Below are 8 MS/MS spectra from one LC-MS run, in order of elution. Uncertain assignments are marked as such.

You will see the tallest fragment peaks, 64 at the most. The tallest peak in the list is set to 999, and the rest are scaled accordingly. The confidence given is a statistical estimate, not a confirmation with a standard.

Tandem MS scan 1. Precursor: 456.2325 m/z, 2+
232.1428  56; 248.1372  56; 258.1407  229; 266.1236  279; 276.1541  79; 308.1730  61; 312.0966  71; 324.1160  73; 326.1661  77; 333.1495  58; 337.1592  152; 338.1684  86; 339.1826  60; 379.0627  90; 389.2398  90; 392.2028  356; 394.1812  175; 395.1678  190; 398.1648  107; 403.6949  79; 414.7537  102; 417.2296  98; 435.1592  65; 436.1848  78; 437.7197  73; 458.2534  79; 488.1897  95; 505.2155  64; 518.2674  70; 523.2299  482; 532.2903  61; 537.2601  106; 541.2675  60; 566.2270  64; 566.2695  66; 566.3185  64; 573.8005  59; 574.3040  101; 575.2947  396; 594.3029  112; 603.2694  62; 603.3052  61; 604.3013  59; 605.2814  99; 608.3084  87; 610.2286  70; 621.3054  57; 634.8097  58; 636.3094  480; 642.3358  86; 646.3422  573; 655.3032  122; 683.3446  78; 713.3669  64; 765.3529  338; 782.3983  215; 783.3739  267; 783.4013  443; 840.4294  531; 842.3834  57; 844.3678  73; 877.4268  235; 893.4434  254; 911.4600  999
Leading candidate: AGHAGEIEK
Confidence: confident, 99%
Competing matches: none
Matched intensity: 58% | Protein's organism: Caulobacter vibrioides
Ions assigned:
- 276.15: y2
- 389.24: y3
- 575.29: y5
- 646.34: y6
- 783.40: y7
- 392.20: y7(2+)
- 840.43: y8
- 266.12: b3
- 337.16: b4
- 394.18: b5
- 523.23: b6
- 636.31: b7
- 765.35: b8
- 258.14: y2-H2O
- 505.22: b6-H2O
- 911.46: precursor
- 395.17: HAGE internal

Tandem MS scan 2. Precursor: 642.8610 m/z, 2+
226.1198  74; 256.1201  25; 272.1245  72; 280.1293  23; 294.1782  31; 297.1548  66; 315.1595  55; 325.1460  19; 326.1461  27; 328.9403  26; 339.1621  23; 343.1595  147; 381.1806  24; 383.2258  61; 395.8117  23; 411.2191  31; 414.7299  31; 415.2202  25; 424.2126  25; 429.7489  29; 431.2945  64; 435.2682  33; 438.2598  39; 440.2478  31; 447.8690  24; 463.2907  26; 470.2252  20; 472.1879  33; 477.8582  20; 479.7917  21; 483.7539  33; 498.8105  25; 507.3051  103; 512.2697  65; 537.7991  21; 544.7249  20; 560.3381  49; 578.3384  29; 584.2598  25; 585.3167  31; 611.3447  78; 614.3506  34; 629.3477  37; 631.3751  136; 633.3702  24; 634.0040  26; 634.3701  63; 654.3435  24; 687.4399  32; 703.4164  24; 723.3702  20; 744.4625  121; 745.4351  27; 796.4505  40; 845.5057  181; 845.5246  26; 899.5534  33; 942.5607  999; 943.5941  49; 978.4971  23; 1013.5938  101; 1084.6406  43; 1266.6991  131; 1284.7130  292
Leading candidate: EAAAPTLAEVK[+57.0215]K
Confidence: leaning, 65%
Competing matches: EAAAPTLAEVKK[+57.0215] [doubtful, 5%]; something unlisted [doubtful, 30%]
Ions assigned for the first candidate:
- 431.29: y3
- 560.34: y4
- 631.38: y5
- 744.46: y6
- 845.51: y7
- 942.56: y8
- 1013.59: y9
- 507.31: y9(2+)
- 1084.64: y10
- 578.34: y11(2+)
- 272.12: b3
- 343.16: b4
- 654.34: b7
- 614.35: y5-NH3
- 325.15: b4-H2O
- 1284.71: precursor
- 383.23: APTL internal
- 415.22: TLAE internal
- 512.27: PTLAE internal

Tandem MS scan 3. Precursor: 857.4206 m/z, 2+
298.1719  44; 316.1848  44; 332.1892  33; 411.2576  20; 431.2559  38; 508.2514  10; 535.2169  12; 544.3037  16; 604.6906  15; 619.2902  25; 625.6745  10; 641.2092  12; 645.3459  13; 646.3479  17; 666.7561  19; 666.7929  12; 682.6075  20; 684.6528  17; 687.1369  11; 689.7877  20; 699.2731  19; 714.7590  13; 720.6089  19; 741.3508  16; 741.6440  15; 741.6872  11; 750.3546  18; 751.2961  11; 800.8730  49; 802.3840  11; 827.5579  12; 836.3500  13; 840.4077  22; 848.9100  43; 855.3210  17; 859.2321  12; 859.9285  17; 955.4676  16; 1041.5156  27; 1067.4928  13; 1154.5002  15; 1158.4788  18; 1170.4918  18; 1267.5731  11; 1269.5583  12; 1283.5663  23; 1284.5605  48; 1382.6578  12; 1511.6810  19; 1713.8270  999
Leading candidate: ITTIDESDH[+57.0215]DVVQGK
Confidence: leaning, 65%
Competing matches: something unlisted [doubtful, 35%]
Ions assigned:
- 332.19: y3
- 431.26: y4
- 645.35: y6
- 1041.52: y9
- 750.35: y13(2+)
- 800.87: y14(2+)
- 316.18: b3
- 544.30: b5
- 1283.57: b11
- 1382.66: b12
- 1267.57: y11-H2O
- 741.35: y13-H2O(2+)
- 298.17: b3-H2O
- 411.26: b4-H2O
- 848.91: precursor-NH3(2+)
- 1713.83: precursor
- 508.25: H[+57.0215]DVV internal

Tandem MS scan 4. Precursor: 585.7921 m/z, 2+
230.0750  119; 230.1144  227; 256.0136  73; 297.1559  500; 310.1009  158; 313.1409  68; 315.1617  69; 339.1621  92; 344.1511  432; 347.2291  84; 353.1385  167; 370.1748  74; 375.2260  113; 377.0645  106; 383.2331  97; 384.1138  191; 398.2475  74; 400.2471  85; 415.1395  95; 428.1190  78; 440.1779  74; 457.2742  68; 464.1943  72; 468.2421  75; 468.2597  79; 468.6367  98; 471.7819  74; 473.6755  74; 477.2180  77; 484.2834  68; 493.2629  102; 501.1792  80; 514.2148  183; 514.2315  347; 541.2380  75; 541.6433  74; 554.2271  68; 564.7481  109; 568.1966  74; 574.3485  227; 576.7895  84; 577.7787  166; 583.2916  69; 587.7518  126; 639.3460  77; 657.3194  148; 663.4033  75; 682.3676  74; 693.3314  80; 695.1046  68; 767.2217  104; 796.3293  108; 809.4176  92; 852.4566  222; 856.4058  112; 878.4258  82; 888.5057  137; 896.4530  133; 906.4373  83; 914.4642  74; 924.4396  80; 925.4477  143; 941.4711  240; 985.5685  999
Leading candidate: VTNIGGDGLNPN
Confidence: tentative, 40%
Competing matches: something unlisted [tentative, 60%]
Ions assigned:
- 230.11: y2
- 344.15: y3
- 856.41: y9
- 315.16: b3
- 657.32: b7
- 941.47: b10
- 297.16: b3-H2O
- 468.24: b5-NH3
- 809.42: b9-H2O
- 924.44: b10-NH3
- 576.79: precursor-H2O(2+)
- 230.08: GGD internal

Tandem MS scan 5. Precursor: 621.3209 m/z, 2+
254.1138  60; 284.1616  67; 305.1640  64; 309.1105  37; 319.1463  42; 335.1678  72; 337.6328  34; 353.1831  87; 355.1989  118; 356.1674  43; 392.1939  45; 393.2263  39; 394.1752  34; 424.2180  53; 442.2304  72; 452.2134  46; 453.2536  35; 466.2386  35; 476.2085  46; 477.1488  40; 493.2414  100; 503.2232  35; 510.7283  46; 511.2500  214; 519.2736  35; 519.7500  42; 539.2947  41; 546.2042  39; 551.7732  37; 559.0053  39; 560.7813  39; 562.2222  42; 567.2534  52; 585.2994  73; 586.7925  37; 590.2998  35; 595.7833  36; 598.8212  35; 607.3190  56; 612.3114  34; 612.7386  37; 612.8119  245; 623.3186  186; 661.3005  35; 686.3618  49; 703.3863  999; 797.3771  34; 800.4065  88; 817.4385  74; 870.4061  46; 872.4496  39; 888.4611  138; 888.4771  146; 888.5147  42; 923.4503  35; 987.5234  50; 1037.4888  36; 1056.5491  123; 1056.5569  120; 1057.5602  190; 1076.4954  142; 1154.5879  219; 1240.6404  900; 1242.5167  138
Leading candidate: not identified

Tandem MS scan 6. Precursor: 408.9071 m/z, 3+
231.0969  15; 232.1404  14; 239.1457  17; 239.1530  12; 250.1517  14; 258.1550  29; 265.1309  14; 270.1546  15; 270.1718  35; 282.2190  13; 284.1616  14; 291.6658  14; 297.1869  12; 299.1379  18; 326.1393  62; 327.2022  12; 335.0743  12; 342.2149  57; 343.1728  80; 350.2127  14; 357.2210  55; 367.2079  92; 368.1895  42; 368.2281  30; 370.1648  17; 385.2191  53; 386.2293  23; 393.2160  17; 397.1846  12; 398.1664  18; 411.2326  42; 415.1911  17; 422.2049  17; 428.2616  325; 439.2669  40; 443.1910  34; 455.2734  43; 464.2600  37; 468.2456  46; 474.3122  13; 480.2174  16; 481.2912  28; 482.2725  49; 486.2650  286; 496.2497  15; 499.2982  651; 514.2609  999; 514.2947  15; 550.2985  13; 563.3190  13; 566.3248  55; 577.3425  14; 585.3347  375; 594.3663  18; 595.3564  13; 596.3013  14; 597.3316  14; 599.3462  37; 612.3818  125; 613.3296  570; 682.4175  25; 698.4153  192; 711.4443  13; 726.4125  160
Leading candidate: VREEVLALT[-18.0106]GR
Confidence: fairly confident, 90%
Competing matches: none
Matched intensity: 81% | Protein's organism: Caulobacter vibrioides
Ions assigned:
- 232.14: y2
- 428.26: y4
- 499.30: y5
- 250.15: y5(2+)
- 612.38: y6
- 711.44: y7
- 563.32: y10(2+)
- 385.22: b3
- 514.26: b4
- 613.33: b5
- 726.41: b6
- 411.23: y4-NH3
- 481.29: y5-H2O
- 482.27: y5-NH3
- 594.37: y6-H2O
- 595.36: y6-NH3
- 239.15: b2-NH3
- 367.21: b3-H2O
- 368.19: b3-NH3
- 496.25: b4-H2O
- 596.30: b5-NH3
- 357.22: a3
- 486.27: a4
- 585.33: a5
- 698.42: a6
- 397.18: REE-H2O internal
- 415.19: REE internal

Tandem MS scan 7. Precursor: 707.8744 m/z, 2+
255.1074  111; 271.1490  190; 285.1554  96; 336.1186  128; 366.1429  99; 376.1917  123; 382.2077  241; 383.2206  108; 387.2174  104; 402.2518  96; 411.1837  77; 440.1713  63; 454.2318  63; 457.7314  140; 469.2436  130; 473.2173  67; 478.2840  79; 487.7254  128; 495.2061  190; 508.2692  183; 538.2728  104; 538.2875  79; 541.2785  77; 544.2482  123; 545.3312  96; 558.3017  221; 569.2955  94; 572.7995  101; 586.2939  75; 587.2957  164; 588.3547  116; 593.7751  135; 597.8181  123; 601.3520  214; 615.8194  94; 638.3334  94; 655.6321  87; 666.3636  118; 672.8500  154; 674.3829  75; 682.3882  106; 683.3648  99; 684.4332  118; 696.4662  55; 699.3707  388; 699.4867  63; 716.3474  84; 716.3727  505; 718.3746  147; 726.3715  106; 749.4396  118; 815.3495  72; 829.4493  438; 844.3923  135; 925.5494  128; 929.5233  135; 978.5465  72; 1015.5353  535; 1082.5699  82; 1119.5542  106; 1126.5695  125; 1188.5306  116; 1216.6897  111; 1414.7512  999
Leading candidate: LGGATWLDAQINR
Confidence: confident, 99%
Competing matches: none
Matched intensity: 44% | Protein's organism: Caulobacter vibrioides
Ions assigned:
- 402.25: y3
- 601.35: y5
- 716.37: y6
- 829.45: y7
- 1015.54: y8
- 508.27: y8(2+)
- 586.29: b6
- 699.37: b7
- 1126.57: b11
- 271.15: y2-H2O
- 382.21: b5-H2O
- 558.30: a6
- 1414.75: precursor

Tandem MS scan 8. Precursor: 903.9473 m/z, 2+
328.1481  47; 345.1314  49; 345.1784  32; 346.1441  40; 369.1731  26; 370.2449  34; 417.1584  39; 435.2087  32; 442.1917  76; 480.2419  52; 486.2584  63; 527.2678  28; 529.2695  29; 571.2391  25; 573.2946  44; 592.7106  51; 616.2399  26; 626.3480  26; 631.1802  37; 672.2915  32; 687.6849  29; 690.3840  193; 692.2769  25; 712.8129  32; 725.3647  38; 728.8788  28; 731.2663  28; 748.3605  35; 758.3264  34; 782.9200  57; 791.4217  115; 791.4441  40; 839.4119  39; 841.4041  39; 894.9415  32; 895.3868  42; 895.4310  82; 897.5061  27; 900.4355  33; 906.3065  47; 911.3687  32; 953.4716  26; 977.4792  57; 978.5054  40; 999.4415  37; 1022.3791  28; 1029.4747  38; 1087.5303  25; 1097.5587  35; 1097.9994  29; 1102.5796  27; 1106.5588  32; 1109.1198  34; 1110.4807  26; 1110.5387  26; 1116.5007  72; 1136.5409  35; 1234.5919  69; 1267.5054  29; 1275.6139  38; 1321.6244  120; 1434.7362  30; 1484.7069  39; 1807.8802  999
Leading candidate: GSDLLSEQGQ[+0.9840]TPLFDAK
Confidence: leaning, 75%
Competing matches: something unlisted [doubtful, 25%]
Ions assigned:
- 480.24: y4
- 690.38: y6
- 791.42: y7
- 977.48: y9
- 1234.59: y11
- 1321.62: y12
- 1434.74: y13
- 486.26: b5
- 573.29: b6
- 1087.53: y10-H2O
- 999.44: b10-NH3
- 894.94: precursor-H2O(2+)
- 895.43: precursor-NH3(2+)
- 328.15: Q[+0.9840]TP internal

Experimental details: In terms of species, the sample is from Caulobacter vibrioides NA1000. Conditions of this sample: strain: NA1000; medium: PYE. Digestion of the proteins employed trypsin. Instrument: timsTOF Pro.